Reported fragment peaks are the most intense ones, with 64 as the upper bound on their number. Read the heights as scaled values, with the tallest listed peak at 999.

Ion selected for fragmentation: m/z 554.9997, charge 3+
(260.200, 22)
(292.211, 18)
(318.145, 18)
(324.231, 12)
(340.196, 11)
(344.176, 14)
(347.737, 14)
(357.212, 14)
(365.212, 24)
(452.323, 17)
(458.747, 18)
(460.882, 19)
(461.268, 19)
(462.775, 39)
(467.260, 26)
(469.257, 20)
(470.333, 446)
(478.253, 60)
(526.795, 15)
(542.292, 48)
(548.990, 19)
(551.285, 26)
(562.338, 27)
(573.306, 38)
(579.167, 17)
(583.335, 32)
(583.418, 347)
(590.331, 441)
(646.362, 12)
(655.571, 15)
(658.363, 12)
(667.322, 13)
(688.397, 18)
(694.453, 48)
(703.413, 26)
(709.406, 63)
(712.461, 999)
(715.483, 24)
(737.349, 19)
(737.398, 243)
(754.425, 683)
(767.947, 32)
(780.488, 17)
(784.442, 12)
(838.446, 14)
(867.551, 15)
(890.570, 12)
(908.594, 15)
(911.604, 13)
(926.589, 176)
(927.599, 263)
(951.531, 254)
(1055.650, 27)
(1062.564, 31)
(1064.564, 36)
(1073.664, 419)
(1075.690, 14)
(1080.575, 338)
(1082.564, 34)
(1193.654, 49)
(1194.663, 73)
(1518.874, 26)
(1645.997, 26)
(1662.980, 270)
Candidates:
1. KGQYIFK(hib)EIPLLK (90%)
Chemical formula: C81H131N17O20 | Share of listed intensity explained: 72% | Bond coverage: 7 of 12 | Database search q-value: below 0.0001 | From protein: Glutathione S-transferase kappa 1 (Gstk1, Q9DCM2) | Protein positions: 62-74 | Organism: Mus musculus | Observed mass: 1661.977 Da
Peak labels:
260.200 → y_2
292.211 → y_5^2
324.231 → internal-IPL
452.323 → y_4-H2O
467.260 → b_7-H2O^2
470.333 → y_4
548.990 → p-H2O^3
562.338 → a_5
573.306 → b_5-NH3
583.418 → y_5
590.331 → b_5
694.453 → y_6-H2O
709.406 → a_6
712.461 → y_6
737.398 → b_6
767.947 → y_12^2
908.594 → y_7-H2O
926.589 → y_7
951.531 → b_7
1055.650 → y_8-H2O
1062.564 → b_8-H2O
1073.664 → y_8
1080.575 → b_8
1193.654 → b_9
1194.663 → b_9 M+1
1662.980 → p

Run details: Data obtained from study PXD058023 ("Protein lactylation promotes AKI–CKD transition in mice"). Species sampled: Mus musculus. Sample conditions: material: kidney. Digest: trypsin. Instrument of acquisition: timsTOF Pro. Charge deconvolution was applied to those fragments whose charge was readable.